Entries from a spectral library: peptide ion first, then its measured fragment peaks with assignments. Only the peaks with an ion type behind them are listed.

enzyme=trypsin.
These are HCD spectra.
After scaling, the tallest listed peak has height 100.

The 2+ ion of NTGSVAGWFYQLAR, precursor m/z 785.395
120.080	20	imm(F)
136.075	16	imm(Y)
188.105	15	a2
216.097	49	b2
342.139	19	b4-H2O
650.350	27	y5
728.375	17	y13++
797.415	39	y6
983.505	28	y7
1040.530	100	y8
1111.574	91	y9
1297.684	30	y11
1354.701	31	y12
Probability: 99%

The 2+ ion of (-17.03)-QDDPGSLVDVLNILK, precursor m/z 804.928
129.101	10	y1-H2O
130.086	12	y1-NH3
147.112	17	y1
224.102	36	int. PGS-H2O
242.112	26	int. PGS
260.196	30	y2
439.146	42	b4
470.299	14	y4-NH3
487.322	37	y4
496.169	40	b5
565.188	65	b6-H2O
569.291	18	int. PGSLVD
583.200	33	b6
600.406	30	y5
634.384	21	y12++
678.273	33	b7-H2O
696.275	13	b7
699.478	17	y6
814.503	65	y7
913.568	100	y8
1026.656	55	y9
1113.680	21	y10
Probability: 99%

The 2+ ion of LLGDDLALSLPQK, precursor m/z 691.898
129.102	17	y1-H2O
147.112	18	y1
199.179	100	a2
227.174	19	b2
372.225	82	y3
514.255	26	b5
572.341	28	y5
756.469	35	y7
1156.622	91	y11
Probability: 99%

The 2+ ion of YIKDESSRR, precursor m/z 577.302
112.087	7	imm(R-NH3)
136.075	17	imm(Y)
175.119	53	y1
249.160	68	a2
277.155	11	b2
317.668	43	y5++
375.183	11	y6++
430.718	32	y7-NH3++
439.230	71	y7++
487.262	8	y8-NH3++
495.773	24	y8++
505.287	14	y4
520.279	34	b4
568.300	62	parent-H2O++
568.794	100	parent-NH3++
616.317	9	y5-H2O
617.304	11	y5-NH3
634.330	42	y5
649.317	8	b5
732.334	30	y6-NH3
749.359	19	y6
859.442	9	y7-H2O
860.428	30	y7-NH3
877.452	23	y7
979.493	31	b8
Probability: 99%

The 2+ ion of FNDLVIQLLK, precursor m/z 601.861
86.096	24	imm(L/I)
120.080	100	imm(F)
129.101	15	y1-H2O
147.112	14	y1
230.076	10	int. ND
234.126	13	a2
242.147	14	int. IQ
245.088	18	b2-NH3
260.197	18	y2
262.117	34	b2
343.160	14	int. NDL
373.277	17	y3
377.147	66	b3
454.302	18	int. LVIQ
501.335	30	y4
614.425	72	y5
713.491	72	y6
826.575	41	y7
941.601	78	y8
1055.656	21	y9
Probability: 99%